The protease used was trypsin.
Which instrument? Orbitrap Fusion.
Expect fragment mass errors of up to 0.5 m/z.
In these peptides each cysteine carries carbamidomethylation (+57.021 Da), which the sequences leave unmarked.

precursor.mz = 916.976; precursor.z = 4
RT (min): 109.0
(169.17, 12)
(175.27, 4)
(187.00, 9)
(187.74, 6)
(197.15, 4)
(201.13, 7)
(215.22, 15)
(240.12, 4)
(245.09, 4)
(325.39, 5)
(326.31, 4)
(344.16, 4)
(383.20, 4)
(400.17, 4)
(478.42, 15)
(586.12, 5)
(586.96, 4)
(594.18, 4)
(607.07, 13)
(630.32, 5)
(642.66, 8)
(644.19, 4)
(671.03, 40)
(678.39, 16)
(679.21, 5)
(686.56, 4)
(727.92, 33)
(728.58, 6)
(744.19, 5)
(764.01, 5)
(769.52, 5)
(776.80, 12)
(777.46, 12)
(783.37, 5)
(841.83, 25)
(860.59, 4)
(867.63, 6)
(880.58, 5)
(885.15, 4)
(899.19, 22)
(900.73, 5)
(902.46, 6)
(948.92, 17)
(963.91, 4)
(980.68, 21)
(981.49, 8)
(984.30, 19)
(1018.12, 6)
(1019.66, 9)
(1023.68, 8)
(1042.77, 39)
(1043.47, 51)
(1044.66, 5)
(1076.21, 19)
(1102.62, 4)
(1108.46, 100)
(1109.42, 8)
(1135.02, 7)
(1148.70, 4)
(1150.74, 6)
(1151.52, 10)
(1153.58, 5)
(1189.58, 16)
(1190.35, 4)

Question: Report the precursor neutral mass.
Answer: Computed: 3663.875 Da. Method: (m/z − 1.00728) × 4.

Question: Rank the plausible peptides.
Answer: VDEPVGELLDRFEQAAVDEVLGAGAEPVEVLSRR, probability 99%

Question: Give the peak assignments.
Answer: 175.27 is y1 | 187.00 is a2 | 197.15 is b2-H2O | 215.22 is b2 | 344.16 is b3 | 400.17 is y3-H2O | 478.42 is y8++ | 607.07 is y11++ | 630.32 is y5 | 671.03 is y13++ | 776.80 is y15++ | 841.83 is y16++ | 899.19 is y17++ | 948.92 is y18++ | 980.68 is y27+++ | 984.30 is y19++ | 1019.66 is y20++ | 1042.77 is y29+++ | 1189.58 is y33+++

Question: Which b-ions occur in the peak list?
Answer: b2 and b3.

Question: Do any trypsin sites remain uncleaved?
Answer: 2, namely after R11 and R33.